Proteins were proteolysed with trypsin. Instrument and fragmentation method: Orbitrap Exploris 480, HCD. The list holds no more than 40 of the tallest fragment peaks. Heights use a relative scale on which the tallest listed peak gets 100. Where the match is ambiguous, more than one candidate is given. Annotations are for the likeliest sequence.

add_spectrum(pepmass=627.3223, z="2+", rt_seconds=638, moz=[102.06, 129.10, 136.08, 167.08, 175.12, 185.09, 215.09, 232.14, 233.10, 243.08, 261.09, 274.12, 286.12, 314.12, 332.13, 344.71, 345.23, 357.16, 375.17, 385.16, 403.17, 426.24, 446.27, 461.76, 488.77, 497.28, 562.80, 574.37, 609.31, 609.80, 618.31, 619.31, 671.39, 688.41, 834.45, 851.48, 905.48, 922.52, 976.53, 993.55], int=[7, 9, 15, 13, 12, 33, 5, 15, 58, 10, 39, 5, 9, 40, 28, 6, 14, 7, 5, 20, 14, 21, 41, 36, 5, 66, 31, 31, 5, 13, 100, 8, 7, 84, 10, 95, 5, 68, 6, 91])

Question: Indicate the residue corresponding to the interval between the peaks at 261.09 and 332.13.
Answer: That is a gap of 71.04, so it matches alanine (A) (residue mass 71.04).

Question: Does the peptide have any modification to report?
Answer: None.

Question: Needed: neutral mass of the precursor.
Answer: Computed: 1252.630 Da. Method: (m/z − 1.00728) × 2.

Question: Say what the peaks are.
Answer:
175.12: y1
232.14: y2
345.23: y3
446.27: y4
574.37: y5
688.41: y6
344.71: y6++
851.48: y7
426.24: y7++
922.52: y8
461.76: y8++
993.55: y9
497.28: y9++
562.80: y10++
261.09: b2
332.13: b3
403.17: b4
671.39: y6-NH3
834.45: y7-NH3
905.48: y8-NH3
976.53: y9-NH3
488.77: y9-NH3++
243.08: b2-H2O
314.12: b3-H2O
385.16: b4-H2O
102.06: a1
233.10: a2
375.17: a4
618.31: prec-H2O++
274.12: int MAA
136.08: immonium Y

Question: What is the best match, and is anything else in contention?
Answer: EMAAYNKTLGR
How sure: high, 99%
Not ruled out: none close

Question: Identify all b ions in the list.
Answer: b2, b3 and b4.